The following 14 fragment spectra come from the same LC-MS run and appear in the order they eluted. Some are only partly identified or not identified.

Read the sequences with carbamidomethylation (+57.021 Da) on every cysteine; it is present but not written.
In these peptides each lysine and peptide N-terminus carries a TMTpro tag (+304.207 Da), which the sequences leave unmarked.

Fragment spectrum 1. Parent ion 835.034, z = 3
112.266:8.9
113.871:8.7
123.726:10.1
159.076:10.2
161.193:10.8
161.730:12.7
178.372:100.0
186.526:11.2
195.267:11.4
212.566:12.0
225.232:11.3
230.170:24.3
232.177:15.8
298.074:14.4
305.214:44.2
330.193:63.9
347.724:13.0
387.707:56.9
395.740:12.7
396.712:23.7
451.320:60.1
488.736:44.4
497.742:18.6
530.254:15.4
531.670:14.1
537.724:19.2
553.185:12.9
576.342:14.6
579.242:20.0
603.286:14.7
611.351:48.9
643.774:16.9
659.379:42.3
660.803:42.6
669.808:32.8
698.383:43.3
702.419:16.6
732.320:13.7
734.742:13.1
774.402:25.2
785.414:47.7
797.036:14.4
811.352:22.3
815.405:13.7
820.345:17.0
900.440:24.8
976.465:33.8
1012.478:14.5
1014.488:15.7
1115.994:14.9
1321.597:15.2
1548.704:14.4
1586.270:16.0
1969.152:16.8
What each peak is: b3-H3PO4++ = 330.193, y1 = 451.320, b4-H3PO4++ = 387.707, y2 = 611.351, y4 = 785.414, b6-H3PO4++ = 488.736, whole tag = 305.214, y3 = 698.383, b9-H3PO4++ = 660.803, b3-H3PO4 = 659.379, b6-H3PO4 = 976.465, b4-H3PO4 = 774.402, y5 = 900.440, b7-H2O++ = 579.242, b6++ = 537.724, y6 = 1014.488, b8-H3PO4++ = 603.286, b2 = 576.342
Candidate: RDT[+79.9663]DSDTQDANDSSCK
Estimated confidence: confident

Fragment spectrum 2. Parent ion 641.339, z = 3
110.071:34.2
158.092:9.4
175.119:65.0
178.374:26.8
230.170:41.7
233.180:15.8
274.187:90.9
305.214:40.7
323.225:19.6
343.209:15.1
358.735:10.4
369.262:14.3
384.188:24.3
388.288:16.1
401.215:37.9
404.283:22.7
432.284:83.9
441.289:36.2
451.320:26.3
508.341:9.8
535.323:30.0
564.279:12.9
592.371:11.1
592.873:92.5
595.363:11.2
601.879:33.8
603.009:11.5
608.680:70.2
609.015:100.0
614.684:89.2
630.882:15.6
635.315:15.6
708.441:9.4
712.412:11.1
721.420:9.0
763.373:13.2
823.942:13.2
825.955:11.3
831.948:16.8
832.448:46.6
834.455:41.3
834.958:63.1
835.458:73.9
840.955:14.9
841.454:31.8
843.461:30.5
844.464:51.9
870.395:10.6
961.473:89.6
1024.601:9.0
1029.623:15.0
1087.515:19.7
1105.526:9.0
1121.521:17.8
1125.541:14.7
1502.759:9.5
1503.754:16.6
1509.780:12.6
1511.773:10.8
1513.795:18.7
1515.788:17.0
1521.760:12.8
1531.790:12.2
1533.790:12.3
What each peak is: p-H3PO4+++ 13C = 609.015, y8 = 961.473, b3-H3PO4++ = 432.284, p-H3PO4+++ = 608.680, y1 = 175.119, whole tag = 305.214, y3 = 401.215, y3-NH3 = 384.188, y10-H3PO4 = 1087.515, y5 = 635.315, b7-H3PO4++ = 630.882, b1++ = 369.262, y6 = 763.373, y4 = 564.279, b6-H3PO4++ = 595.363, b8-H3PO4++ = 712.412, y1-NH3 = 158.092
Candidate: KGS[+79.9663]PTQAYPER
Estimated confidence: confident

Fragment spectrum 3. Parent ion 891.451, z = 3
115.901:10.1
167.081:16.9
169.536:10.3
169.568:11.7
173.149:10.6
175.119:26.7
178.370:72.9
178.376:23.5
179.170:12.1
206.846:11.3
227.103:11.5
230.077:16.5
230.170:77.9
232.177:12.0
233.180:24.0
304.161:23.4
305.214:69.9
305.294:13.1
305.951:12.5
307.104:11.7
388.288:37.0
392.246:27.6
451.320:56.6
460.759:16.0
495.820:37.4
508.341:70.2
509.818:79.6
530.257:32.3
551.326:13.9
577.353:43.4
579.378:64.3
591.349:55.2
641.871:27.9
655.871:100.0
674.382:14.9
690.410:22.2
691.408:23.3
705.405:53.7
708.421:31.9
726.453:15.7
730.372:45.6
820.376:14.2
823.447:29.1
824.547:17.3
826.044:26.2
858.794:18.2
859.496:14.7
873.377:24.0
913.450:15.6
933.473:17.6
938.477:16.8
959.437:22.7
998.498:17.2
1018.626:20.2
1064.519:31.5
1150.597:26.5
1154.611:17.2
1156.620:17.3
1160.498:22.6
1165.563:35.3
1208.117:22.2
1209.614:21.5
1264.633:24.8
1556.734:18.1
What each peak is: b6++ = 655.871, b4++ = 509.818, y2 = 508.341, whole tag = 305.214, y3 = 579.378, y1 = 451.320, b5++ = 591.349, b7++ = 705.405, y9-H3PO4 = 1165.563, y4 = 708.421, y8-H3PO4 = 1064.519, y5 = 823.447, b1 = 392.246, y10-H3PO4 = 1264.633, y4-H2O = 690.410, b4 = 1018.626, p-H3PO4+++ = 858.794, y12-H3PO4 = 1556.734, b2 = 824.547, b13-H3PO4++ = 998.498, y6 = 938.477
Candidate: SKGHYEVTGS[+79.9663]DDEAGK
Estimated confidence: probable

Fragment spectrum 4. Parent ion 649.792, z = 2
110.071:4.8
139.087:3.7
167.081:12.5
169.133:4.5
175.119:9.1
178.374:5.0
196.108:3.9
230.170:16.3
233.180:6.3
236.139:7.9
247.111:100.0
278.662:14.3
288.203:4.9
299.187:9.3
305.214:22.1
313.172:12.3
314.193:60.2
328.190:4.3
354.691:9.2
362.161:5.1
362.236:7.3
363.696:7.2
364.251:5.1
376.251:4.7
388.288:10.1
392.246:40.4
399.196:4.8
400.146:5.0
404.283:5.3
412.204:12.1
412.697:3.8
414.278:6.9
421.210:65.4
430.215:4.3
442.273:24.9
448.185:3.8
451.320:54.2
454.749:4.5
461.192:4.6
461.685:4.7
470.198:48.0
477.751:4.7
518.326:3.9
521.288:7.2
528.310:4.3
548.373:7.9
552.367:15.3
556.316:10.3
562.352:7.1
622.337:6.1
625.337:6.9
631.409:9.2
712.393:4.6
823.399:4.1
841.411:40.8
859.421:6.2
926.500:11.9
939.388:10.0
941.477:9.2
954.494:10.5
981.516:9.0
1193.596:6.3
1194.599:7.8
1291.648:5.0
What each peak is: y2 = 247.111, b5-H3PO4++ = 421.210, b5++ = 470.198, b5-H3PO4 = 841.411, b1 = 442.273, whole tag = 305.214, b6-H3PO4 = 954.494, b2 = 556.316, b5 = 939.388, b4-H3PO4++ = 363.696, a1 = 414.278, b3-H3PO4 = 625.337, imm. H = 110.071, b5-NH3++ = 461.685, b6-H3PO4++ = 477.751, b5-H2O++ = 461.192
Candidate: HNS[+79.9663]TDLPM
Estimated confidence: confident

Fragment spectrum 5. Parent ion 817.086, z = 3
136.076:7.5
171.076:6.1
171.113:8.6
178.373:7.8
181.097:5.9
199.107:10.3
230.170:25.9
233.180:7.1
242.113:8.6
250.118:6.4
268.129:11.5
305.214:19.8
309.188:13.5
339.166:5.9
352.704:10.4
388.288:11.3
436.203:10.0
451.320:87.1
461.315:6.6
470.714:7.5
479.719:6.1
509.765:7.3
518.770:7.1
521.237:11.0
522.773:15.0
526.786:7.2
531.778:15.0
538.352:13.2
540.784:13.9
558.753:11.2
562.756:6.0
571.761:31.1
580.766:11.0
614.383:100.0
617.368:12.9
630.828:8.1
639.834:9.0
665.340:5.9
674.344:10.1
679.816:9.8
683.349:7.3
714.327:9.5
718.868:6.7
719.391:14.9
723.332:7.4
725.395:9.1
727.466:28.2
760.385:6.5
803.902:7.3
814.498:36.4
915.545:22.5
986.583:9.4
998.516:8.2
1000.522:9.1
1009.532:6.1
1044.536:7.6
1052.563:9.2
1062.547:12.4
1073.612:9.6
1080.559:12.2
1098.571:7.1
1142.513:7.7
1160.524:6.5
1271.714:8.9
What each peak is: y2 = 614.383, y1 = 451.320, y4 = 814.498, y3 = 727.466, y5 = 915.545, whole tag = 305.214, b8-H3PO4++ = 540.784, b3-H3PO4++ = 309.188, b3-H3PO4 = 617.368, b8-H3PO4 = 1080.559, b8-H2O++ = 580.766, b4-H3PO4++ = 352.704, int TP = 199.107, b5-H2O++ = 436.203, b10-H2O++ = 679.816, y7 = 1073.612, y6 = 986.583, b10-H3PO4++ = 639.834, y9 = 1271.714, int TP-CO = 171.113, imm. Y = 136.076, b11-H2O++ = 723.332, b11-H3PO4++ = 683.349, b12-H3PO4++ = 718.868, b1 = 461.315, b8-H2O = 1160.524, b6-H2O++ = 479.719, int TP-H2O = 181.097
Candidate: RSS[+79.9663]SSSTTPTSATSLYK
Estimated confidence: likely
Could also be: RS[+79.9663]SSSSTTPTSATSLYK, unlikely

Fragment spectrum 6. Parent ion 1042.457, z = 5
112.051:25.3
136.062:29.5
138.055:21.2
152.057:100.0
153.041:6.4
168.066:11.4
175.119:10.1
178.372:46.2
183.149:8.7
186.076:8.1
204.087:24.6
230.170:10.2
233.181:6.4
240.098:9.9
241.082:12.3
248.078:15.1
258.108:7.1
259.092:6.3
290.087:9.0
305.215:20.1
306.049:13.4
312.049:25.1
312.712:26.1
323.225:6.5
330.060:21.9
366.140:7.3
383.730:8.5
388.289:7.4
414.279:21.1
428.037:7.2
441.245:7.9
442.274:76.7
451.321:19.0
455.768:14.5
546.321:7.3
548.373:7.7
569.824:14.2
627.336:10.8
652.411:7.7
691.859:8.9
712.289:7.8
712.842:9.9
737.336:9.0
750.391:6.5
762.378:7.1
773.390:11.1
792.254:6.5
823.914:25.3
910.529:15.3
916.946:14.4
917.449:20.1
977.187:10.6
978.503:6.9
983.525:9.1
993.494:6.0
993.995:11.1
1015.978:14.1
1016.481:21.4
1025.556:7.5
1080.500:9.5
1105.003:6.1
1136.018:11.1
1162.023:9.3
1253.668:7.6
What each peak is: b1 = 442.274, y11++ = 823.914, y15-H3PO4++ 13C = 1016.481, a1 = 414.279, y13++ 13C = 917.449, whole tag = 305.215, y5 = 910.529, y5++ = 455.768, y13++ = 916.946, y7++ = 569.824, y15-H3PO4++ = 1015.978, y10++ = 773.390, y8++ = 627.336, y1 = 175.119, b10++ = 712.842, y16-H3PO4++ = 1080.500, b19++ = 1162.023, y9++ = 691.859, b4++ = 383.730, b5++ = 441.245, b3 = 652.411, y8 = 1253.668, y6 = 1025.556, b11++ = 762.378, b18++ = 1105.003, b6-NH3 = 993.494
Candidate: HPINDENQDGVMHSDGTGNLEEEQES[+79.9663]EGETYEDIDSSKER
Estimated confidence: probable

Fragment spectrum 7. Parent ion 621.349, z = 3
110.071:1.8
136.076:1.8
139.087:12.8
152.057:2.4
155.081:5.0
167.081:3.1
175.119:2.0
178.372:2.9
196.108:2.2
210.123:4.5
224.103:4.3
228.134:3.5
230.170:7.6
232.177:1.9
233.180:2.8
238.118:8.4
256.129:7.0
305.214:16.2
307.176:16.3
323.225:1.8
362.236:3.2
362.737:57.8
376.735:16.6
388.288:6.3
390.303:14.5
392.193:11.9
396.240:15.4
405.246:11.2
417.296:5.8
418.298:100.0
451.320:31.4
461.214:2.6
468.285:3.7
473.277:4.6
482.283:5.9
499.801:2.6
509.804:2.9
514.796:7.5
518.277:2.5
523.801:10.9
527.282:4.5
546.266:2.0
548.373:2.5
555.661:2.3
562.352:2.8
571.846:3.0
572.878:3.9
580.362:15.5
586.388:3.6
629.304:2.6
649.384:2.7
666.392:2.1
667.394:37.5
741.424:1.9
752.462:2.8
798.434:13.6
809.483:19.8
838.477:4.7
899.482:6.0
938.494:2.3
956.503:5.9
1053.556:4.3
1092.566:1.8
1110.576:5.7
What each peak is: y7 = 809.483, y6++ = 376.735, y7++ = 405.246, y4-NH3 = 482.283, y6 = 752.462, y1 = 175.119
Candidate: QTFSWVGRPLPNR
Estimated confidence: possible
Could also be: GEYRLQTEEK at M+1, unlikely

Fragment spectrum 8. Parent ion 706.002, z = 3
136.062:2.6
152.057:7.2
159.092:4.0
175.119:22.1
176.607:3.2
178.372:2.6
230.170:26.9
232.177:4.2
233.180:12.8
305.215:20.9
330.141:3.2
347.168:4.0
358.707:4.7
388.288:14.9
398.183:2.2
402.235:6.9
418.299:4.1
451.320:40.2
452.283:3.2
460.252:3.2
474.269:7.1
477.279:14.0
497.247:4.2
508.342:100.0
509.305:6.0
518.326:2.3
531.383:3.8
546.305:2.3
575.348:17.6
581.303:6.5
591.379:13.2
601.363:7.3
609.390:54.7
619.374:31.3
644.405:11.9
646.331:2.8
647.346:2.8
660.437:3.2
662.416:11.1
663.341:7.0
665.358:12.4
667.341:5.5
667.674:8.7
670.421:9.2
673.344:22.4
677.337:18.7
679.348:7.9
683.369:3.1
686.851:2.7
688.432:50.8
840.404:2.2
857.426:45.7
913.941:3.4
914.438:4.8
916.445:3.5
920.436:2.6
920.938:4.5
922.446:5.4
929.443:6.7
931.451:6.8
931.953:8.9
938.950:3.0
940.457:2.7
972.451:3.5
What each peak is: y7 = 857.426, p-H3PO4+++ = 673.344, y1 = 175.119, whole tag = 305.215, y11++ = 677.337, b4-H3PO4 = 665.358, b8-H3PO4++ = 581.303, b2 = 509.305, int PQRD = 497.247, imm. W = 159.092, y3 = 347.168, y8 = 972.451, b1 = 452.283, y4 = 460.252, y3-NH3 = 330.141, y5 = 646.331, b10-H3PO4++ = 686.851, y7-NH3 = 840.404, int PNW = 398.183
Candidate: FGSS[+79.9663]PQRDPNWIGDR
Estimated confidence: likely
Could also be: FGS[+79.9663]SPQRDPNWIGDR, unlikely

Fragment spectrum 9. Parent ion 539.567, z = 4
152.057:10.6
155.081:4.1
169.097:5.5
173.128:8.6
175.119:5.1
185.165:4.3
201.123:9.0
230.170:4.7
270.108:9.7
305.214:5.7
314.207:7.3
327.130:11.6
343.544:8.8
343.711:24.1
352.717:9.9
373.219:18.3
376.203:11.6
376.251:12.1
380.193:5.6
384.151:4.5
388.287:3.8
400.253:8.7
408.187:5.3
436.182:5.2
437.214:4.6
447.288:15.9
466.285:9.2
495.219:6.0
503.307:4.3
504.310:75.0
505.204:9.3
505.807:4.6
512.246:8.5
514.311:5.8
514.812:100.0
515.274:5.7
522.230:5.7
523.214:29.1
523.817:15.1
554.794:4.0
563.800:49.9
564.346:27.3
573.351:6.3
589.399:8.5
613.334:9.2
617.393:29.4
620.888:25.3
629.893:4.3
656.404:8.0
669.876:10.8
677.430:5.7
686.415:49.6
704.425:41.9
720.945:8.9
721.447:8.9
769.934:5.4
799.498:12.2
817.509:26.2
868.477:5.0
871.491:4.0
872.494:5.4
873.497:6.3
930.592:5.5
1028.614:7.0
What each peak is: y7-H3PO4++ = 514.812, b3 = 504.310, y7++ = 563.800, b5-H2O = 686.415, b5 = 704.425, b4 = 617.393, y8-H3PO4++ = 564.346, b6 = 817.509, y9-H3PO4++ = 620.888, y3 = 373.219, b2 = 447.288, b6-H2O = 799.498, b1 = 376.251, y7+++ = 376.203, y9++ = 669.876, y6-H3PO4++ = 466.285, y8++ = 613.334, int IS = 201.123, y11-H3PO4++ 13C = 721.447, y11-H3PO4++ = 720.945, int IS-CO = 173.128, a4 = 589.399, int ISL = 314.207, y7-H3PO4 = 1028.614, y6++ = 515.274, y10-H3PO4++ = 677.430, whole tag = 305.214, b7 = 930.592, y11++ = 769.934, y1 = 175.119, int PG = 155.081, y7-H2O++ = 554.794
Candidate: AAGISLIVPGKS[+79.9663]PTR
Estimated confidence: confident

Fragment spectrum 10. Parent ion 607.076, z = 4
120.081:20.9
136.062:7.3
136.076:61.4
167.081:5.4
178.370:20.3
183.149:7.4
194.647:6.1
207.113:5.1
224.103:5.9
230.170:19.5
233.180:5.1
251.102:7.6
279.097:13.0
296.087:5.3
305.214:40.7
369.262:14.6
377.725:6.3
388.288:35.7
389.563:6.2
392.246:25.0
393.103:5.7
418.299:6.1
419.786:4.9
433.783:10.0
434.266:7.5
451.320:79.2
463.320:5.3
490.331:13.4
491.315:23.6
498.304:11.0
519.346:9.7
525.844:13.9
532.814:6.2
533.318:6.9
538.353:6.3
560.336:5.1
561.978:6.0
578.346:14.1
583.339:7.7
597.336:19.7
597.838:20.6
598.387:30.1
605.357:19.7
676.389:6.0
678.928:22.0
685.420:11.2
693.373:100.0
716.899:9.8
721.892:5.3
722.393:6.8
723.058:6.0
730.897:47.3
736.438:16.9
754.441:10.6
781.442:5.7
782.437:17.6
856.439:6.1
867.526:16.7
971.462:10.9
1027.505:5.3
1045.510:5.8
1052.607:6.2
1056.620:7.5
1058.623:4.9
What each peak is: b4 = 693.373, y1 = 451.320, imm. Y = 136.076, b8++ = 730.897, whole tag = 305.214, y2 = 598.387, b1 = 392.246, b2 = 491.315, y7-H3PO4++ = 678.928, imm. F = 120.081, int DGK = 605.357, y8-H3PO4++ = 736.438, y5-H3PO4 = 867.526, b3 = 578.346, int GK = 490.331, int DY = 279.097, y3 = 685.420, b6 = 971.462, y4-H3PO4 = 754.441, int DY-CO = 251.102, y5-H3PO4++ = 434.266, b8-H2O++ 13C = 722.393, y4-H3PO4++ = 377.725, b5 = 856.439, b8-H2O++ = 721.892, a2 = 463.320, b3-H2O = 560.336
Candidate: SVSDYDGKLS[+79.9663]SFK
Estimated confidence: probable
Could also be: SVSDYDGKLSS[+79.9663]FK, unlikely

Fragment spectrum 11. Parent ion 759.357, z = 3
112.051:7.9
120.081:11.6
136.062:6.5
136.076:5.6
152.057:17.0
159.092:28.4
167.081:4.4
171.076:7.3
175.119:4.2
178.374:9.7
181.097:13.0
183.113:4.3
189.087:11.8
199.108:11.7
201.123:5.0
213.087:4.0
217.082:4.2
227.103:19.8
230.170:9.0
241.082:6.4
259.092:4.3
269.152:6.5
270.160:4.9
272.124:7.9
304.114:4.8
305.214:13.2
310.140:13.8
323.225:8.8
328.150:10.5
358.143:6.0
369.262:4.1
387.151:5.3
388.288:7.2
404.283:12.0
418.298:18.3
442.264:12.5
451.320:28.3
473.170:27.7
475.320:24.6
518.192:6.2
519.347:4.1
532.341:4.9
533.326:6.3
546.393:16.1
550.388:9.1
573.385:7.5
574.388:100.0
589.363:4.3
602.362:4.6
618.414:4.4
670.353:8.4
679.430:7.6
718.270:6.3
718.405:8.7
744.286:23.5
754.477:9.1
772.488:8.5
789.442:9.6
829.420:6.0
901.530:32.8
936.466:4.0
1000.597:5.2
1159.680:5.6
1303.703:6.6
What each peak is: b3 = 574.388, b6 = 901.530, int PEMD = 473.170, b2 = 475.320, b1 = 418.298, a3 = 546.393, int PTE-H2O = 310.140, whole tag = 305.214, y2-H3PO4 = 189.087, int PTE = 328.150, b5-H2O = 754.477, b5 = 772.488, b10 = 1303.703, int PEM = 358.143, b7 = 1000.597, int STD = 304.114
Candidate: LGVPTEVSTDIPEMDTS[+79.9663]T
Estimated confidence: possible
Could also be: LGVPTEVSTDIPEMDT[+79.9663]ST, unlikely; LGVPTEVSTDIPEMDTST[+79.9663], unlikely

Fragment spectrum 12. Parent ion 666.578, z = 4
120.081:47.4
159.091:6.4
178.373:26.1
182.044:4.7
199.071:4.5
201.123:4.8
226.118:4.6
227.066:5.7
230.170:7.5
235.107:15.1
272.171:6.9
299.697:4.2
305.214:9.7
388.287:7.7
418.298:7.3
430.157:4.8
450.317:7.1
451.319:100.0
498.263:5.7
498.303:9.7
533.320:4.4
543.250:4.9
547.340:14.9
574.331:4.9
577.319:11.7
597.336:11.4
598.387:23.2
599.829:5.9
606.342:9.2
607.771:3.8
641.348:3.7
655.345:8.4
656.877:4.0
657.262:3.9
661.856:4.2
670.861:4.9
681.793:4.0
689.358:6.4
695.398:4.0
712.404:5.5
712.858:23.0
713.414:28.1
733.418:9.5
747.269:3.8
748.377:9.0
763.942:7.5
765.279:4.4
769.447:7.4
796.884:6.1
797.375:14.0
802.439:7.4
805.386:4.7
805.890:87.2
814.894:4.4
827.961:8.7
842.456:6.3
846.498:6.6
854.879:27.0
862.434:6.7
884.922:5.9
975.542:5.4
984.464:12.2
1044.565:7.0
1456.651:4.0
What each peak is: y1 = 451.319, b11-H3PO4++ = 805.890, imm. F = 120.081, y3 = 713.414, b11++ = 854.879, y2 = 598.387, b9-H3PO4++ = 712.858, b2 = 547.340, b14-H3PO4++ = 984.464, whole tag = 305.214, b3 = 733.418, b10-H3PO4++ = 748.377, b8-H3PO4++ = 655.345, b1 = 418.298, b6-H3PO4 = 1044.565, b12-H3PO4++ = 862.434, b4 = 846.498, imm. W = 159.091, y4 = 842.456, b5 = 975.542, int QDAD = 430.157, y2++ = 299.697, y3-H2O = 695.398
Candidate: IEWLES[+79.9663]HQDADIEDFK
Estimated confidence: confident

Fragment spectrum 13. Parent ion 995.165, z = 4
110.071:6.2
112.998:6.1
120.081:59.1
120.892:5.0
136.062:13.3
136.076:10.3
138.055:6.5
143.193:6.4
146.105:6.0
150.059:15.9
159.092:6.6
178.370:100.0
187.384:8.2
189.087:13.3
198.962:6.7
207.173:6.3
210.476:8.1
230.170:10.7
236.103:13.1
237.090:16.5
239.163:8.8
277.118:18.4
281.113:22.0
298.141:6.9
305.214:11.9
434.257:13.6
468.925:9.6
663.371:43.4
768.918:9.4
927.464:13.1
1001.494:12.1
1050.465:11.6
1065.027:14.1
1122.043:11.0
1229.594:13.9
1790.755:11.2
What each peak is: imm. F = 120.081, b6++ = 663.371, y2 = 237.090, y1 = 150.059, b13++ = 1065.027, b17++ = 1229.594, b1 = 434.257, b11++ = 927.464, whole tag = 305.214, b14++ = 1122.043, b8++ = 768.918, imm. W = 159.092
Candidate: EGSWEKPNDDSFQNSGAQS[+79.9663]S[+79.9663]PETSMFESM
Estimated confidence: unlikely
Could also be: EGSWEKPNDDSFQNSGAQSS[+79.9663]PETS[+79.9663]MFESM, unlikely; EGSWEKPNDDSFQNSGAQSS[+79.9663]PET[+79.9663]SMFESM, unlikely; EGSWEKPNDDSFQNSGAQS[+79.9663]SPETS[+79.9663]MFESM, unlikely

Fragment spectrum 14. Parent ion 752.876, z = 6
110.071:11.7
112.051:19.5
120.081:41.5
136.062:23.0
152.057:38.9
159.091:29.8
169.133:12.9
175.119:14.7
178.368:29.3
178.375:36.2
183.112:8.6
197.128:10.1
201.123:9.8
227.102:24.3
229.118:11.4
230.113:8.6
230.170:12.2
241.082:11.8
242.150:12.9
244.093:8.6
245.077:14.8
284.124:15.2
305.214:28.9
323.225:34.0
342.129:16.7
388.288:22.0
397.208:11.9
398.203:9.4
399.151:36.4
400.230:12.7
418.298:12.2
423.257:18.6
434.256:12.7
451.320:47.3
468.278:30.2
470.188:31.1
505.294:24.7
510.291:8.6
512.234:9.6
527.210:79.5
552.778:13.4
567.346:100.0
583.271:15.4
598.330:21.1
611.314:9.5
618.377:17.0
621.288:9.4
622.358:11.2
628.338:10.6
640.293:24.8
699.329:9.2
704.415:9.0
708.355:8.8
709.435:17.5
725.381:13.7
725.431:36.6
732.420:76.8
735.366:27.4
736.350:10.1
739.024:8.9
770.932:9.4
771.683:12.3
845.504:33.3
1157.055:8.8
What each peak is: b4 = 732.420, b5 = 845.504, imm. W = 159.091, whole tag = 305.214, b2 = 505.294, y5 = 598.330, b3 = 618.377, y1 = 175.119, b1 = 434.256, y3 = 400.230, y20+++ = 771.683, imm. H = 110.071
Candidate: EALNIIGDISTSTVSTPVPPPVDDTWLQNTSGHS[+79.9663]PTPQR
Estimated confidence: possible
Could also be: EALNIIGDISTSTVSTPVPPPVDDTWLQNTS[+79.9663]GHSPTPQR, unlikely

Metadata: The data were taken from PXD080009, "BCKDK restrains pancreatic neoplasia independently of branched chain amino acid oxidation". Organism of origin: Mus musculus. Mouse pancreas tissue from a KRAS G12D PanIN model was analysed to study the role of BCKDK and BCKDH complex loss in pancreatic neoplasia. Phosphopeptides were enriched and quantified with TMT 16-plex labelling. Experimental condition: material: pancreas tissue; extract: phosphopeptide enrichment (Fe-NTA). The enzyme used for digestion was trypsin. Instrument and fragmentation method: Orbitrap Fusion Lumos, HCD.